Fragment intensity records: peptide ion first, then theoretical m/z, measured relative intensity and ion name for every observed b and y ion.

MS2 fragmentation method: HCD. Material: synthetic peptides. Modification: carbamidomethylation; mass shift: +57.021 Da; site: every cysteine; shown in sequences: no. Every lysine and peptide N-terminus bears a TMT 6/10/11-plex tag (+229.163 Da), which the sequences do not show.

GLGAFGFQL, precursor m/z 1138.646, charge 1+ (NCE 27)
1007.5512; I=100 [b8],
879.4926; I=94 [b7],
852.4614; I=7 [y8],
739.3774; I=5 [y7],
732.4242; I=57 [b6],
682.3559; I=2 [y6],
675.4027; I=97 [b5],
611.3188; I=6 [y5],
528.3343; I=91 [b4],
464.2504; I=1 [y4],
457.2972; I=29 [b3],
407.2289; I=3 [y3],
400.2757; I=45 [b2],
287.1917; I=10 [b1],
260.1605; I=4 [y2]

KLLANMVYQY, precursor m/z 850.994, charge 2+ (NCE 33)
1391.8485; I=6 [b8],
1228.7852; I=15 [b7],
1129.7168; I=15 [b6],
998.6763; I=10 [b5],
884.6334; I=5 [b4],
813.5963; I=5 [b3],
760.4572; I=19 [b9++],
700.5121; I=4 [b2],
696.4279; I=32 [b8++],
614.8962; I=100 [b7++],
587.4281; I=6 [b1],
565.3620; I=98 [b6++],
499.8418; I=50 [b5++],
473.2031; I=3 [y3],
310.1397; I=7 [y2],
182.0812; I=2 [y1]

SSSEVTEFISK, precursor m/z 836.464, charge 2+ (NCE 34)
1355.7256; I=21 [y10],
1296.6521; I=21 [b10],
1268.6936; I=15 [y9],
1209.6200; I=44 [b9],
1181.6615; I=20 [y8],
1096.5360; I=60 [b8],
1052.6189; I=23 [y7],
953.5505; I=62 [y6],
949.4676; I=74 [b7],
852.5028; I=21 [y5],
820.4250; I=37 [b6],
723.4603; I=69 [y4],
719.3773; I=52 [b5],
620.3089; I=100 [b4],
576.3918; I=44 [y3],
491.2663; I=20 [b3],
463.3078; I=97 [y2],
404.2343; I=13 [b2],
376.2757; I=53 [y1],
317.2022; I=39 [b1]

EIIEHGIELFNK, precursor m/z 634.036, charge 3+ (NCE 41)
1049.6193; I=7 [y7],
992.5978; I=3 [y6],
908.5039; I=5 [b6],
879.5137; I=16 [y5],
851.4824; I=4 [b5],
750.4711; I=19 [y4],
714.4235; I=100 [b4],
637.3871; I=37 [y3],
632.3610; I=2 [b9++],
585.3809; I=36 [b3],
575.8189; I=18 [b8++],
511.2976; I=10 [b7++],
490.3187; I=32 [y2],
472.2969; I=32 [b2],
454.7556; I=96 [b6++],
426.2448; I=79 [b5++],
376.2757; I=23 [y1],
359.2128; I=16 [b1]